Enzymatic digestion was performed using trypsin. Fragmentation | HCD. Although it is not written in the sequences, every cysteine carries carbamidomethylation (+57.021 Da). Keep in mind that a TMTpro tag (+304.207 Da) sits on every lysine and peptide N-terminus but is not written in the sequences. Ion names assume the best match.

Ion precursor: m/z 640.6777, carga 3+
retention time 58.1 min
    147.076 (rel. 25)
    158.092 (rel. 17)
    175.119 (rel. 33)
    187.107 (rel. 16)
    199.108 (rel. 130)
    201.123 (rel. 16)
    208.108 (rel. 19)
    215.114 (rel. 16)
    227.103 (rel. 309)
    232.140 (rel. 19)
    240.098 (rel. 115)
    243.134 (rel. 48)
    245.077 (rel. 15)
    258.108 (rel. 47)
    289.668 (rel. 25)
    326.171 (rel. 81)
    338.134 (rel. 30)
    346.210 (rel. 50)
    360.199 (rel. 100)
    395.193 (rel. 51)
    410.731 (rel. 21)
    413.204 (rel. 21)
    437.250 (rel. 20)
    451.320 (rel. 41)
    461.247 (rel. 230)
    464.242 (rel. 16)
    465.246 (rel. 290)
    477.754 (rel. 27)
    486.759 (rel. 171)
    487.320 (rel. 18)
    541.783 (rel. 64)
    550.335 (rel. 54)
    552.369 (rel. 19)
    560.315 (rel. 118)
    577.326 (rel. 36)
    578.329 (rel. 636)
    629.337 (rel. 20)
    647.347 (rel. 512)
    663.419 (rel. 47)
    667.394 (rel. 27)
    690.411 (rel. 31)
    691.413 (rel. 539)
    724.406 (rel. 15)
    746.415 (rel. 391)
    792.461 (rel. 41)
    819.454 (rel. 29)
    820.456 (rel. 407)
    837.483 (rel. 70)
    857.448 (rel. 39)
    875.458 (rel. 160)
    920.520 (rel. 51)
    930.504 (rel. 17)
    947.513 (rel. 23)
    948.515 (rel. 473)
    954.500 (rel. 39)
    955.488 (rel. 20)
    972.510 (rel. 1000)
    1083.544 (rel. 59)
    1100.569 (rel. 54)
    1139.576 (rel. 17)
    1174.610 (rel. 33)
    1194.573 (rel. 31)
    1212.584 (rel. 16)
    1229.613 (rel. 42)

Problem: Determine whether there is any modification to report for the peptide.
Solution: No, none.

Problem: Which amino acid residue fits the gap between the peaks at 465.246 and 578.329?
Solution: The spacing of 113.083 matches leucine or isoleucine (L/I), whose residue mass is 113.084.

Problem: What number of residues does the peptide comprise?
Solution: The peptide is 15 residues long.

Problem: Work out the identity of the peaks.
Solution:
- 175.119: y1 +R
- 232.140: y2 +G
- 360.199: y4 +GA
- 461.247: y5 +T
- 560.315: y6 +V
- 647.347: y7 +S
- 746.415: y8 +V
- 875.458: y9 +E
- 972.510: y10 +P
- 486.759: y10 2+
- 1100.569: y11 +Q
- 1229.613: y12 +E
- 465.246: b1 +C
- 578.329: b2 +L
- 691.413: b3 +L
- 820.456: b4 +E
- 948.515: b5 +Q
- 1174.610: b7 +PE
- 158.092: y1-NH3
- 215.114: y2-NH3
- 629.337: y7-H2O
- 857.448: y9-H2O
- 954.500: y10-H2O
- 955.488: y10-NH3
- 477.754: y10-H2O 2+
- 1083.544: y11-NH3
- 541.783: y11-H2O 2+
- 1212.584: y12-NH3
- 930.504: b5-H2O
- 437.250: a1
- 550.335: a2
- 663.419: a3
- 792.461: a4
- 920.520: a5
- 187.107: int(VS)
- 199.108: int(PE-CO)
- 201.123: int(VT)
- 227.103: int(PE)
- 240.098: int(EQ-H2O)
- 243.134: int(LE)
- 258.108: int(EQ)
- 326.171: int(PEV)
- 413.204: int(PEVS)

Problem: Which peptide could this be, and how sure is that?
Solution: CLLEQPEVSVTGAGR (prob. 99%)

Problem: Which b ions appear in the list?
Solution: b1, b2, b3, b4, b5 and b7.